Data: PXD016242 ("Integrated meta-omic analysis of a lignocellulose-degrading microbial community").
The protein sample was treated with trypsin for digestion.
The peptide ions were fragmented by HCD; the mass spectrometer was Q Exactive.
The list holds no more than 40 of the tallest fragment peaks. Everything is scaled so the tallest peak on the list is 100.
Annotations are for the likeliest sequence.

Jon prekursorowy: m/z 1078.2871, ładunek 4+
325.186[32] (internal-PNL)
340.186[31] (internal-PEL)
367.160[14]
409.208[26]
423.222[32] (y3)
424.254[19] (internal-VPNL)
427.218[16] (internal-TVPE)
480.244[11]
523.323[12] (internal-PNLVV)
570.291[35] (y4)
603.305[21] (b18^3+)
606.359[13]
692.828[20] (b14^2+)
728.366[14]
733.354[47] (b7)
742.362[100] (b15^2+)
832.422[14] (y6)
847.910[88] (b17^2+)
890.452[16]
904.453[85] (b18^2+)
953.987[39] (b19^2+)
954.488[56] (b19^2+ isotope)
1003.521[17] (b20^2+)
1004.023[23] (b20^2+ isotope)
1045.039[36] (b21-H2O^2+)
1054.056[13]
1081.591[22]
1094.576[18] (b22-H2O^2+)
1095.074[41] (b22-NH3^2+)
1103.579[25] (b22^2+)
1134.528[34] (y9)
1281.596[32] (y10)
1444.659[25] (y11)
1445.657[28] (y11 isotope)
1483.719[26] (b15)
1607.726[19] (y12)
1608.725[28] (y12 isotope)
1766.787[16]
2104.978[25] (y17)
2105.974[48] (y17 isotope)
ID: KAM[Oxidation]EGTVLAHTDGGVPNLVVTVPELSAYYFGNMVYFFEK (90%)
PTMs: oxidation on M3
Monoisotopic mass: 4309.1116 Da
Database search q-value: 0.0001
Source protein: Glucose-6-phosphate isomerase (pgi, A3DBX9)
Position in protein: 364-402
Neutral mass: 4309.119 Da
Stretches of unproven order: K1-V7, L8-G14, P16-N17, T21-V22, P23-A27, G31-M33, V34-Y35, F37-K39